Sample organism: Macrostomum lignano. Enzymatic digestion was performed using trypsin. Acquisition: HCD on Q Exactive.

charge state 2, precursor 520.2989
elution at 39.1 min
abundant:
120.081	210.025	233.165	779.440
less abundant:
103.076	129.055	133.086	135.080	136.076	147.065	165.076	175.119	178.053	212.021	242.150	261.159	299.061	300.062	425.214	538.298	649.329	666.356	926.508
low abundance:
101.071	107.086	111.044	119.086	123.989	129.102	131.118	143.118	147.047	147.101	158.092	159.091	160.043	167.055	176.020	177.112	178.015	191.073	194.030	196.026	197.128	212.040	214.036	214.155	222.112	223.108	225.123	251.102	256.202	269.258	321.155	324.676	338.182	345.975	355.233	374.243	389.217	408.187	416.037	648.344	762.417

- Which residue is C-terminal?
  Arginine, R.

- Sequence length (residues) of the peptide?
  Residues: 8.

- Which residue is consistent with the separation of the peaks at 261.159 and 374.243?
  Difference 113.084, in line with leucine or isoleucine (L/I) (residue mass 113.084).

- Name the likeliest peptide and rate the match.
  LFLQISYR, 99%

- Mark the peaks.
  y1 175.12, y2 338.18, y3 425.21, y4 538.30, y5 666.36, y6 779.44, y7 926.51, b2 261.16, b3 374.24, y1-NH3 158.09, y2-NH3 321.16, y3-NH3 408.19, y5-H2O 648.34, y5-NH3 649.33, y5-H2O++ 324.68, y6-NH3 762.42, a2 233.17, internal LQ-CO 214.16, internal SY-CO 223.11, internal LQ 242.15, internal SY 251.10, internal LQI 355.23, internal FLQ 389.22, Q immonium 101.07, F immonium 120.08, Y immonium 136.08